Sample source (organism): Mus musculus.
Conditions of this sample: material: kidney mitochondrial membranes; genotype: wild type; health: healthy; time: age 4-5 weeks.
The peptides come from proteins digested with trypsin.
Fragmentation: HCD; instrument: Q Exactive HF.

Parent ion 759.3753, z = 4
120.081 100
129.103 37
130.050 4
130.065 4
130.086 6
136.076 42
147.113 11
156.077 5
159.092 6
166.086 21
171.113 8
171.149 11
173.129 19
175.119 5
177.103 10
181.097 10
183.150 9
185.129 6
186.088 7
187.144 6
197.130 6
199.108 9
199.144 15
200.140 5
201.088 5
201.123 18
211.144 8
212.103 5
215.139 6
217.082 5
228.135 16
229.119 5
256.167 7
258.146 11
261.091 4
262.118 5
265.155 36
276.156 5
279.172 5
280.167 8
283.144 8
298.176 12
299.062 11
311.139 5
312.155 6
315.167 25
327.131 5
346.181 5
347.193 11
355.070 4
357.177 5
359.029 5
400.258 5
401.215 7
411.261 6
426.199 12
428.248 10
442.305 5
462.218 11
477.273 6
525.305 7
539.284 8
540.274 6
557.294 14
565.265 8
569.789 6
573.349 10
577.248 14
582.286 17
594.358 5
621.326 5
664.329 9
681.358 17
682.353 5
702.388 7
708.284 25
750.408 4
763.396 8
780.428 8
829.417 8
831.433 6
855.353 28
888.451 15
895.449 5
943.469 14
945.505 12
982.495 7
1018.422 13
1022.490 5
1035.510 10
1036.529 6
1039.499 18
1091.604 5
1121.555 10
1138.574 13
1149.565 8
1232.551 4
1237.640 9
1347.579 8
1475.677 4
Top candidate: KVTLMEEGFNPTVIKDTLYFMDDAEK (secure, 99%)
Theoretical neutral mass: 3033.4715 Da
Error: +0.2 ppm
Intensity explained: 41%
Backbone bonds with an ion: 17 of 25
Organism: Mus musculus
Explained peaks: 120.081 [imm F]; 129.103 [y1-H2O]; 130.086 [y1-NH3]; 136.076 [imm Y]; 147.113 [y1]; 211.144 [b2-NH3]; 258.146 [y2-H2O]; 276.156 [y2]; 280.167 [int. PTV-H2O]; 298.176 [int. PTV]; 346.181 [int. TLM]; 347.193 [y3]; 411.261 [int. PTVI]; 442.305 [b4]; 462.218 [y4]; 573.349 [b5]; 577.248 [y5]; 702.388 [b6]; 708.284 [y6]; 831.433 [b7]; 855.353 [y7]; 888.451 [b8]; 943.469 [y16^2+]; 1018.422 [y8]; 1149.565 [b10]; 1232.551 [y10]; 1347.579 [y11]; 1475.677 [y12]